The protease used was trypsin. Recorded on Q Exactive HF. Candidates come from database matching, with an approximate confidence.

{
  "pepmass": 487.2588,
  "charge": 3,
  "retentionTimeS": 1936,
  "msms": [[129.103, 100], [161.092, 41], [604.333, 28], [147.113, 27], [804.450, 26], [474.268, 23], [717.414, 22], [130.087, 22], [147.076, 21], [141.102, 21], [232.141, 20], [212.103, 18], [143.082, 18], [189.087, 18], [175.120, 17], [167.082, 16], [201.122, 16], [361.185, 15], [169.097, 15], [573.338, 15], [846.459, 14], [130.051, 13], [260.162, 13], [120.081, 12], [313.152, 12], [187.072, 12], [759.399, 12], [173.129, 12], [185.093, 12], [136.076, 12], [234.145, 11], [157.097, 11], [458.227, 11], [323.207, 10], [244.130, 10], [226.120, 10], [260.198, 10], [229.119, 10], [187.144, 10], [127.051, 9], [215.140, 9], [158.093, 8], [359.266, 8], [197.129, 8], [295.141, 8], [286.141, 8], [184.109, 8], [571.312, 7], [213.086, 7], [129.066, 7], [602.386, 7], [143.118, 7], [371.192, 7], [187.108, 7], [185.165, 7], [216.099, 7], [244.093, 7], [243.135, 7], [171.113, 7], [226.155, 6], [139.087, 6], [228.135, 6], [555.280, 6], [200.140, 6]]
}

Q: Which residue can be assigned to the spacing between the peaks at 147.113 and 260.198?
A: The observed gap, 113.085, agrees with the residue mass of leucine or isoleucine (L/I), 113.084.

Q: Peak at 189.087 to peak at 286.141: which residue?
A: The residue matching the gap of 97.054 is proline (P), residue mass 97.053.

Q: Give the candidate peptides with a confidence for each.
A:
  TSPNTIEDKDVLK [99%]

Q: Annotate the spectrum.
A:
129.103	y1-18
130.087	y1-17
147.113	y1
161.092	a2
189.087	b2
260.198	y2
286.141	b3
359.266	y3
602.386	y5
717.414	y6
846.459	y7

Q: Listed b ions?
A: b2 and b3.

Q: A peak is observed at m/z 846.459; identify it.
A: The signal at m/z 846.459 is annotated y7: the last 7 residues (EDKDVLK), charge 1+.

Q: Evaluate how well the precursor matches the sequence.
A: A theoretical m/z of 487.2595 puts the error at -1.4 ppm.

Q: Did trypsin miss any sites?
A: 1 altogether: after K9.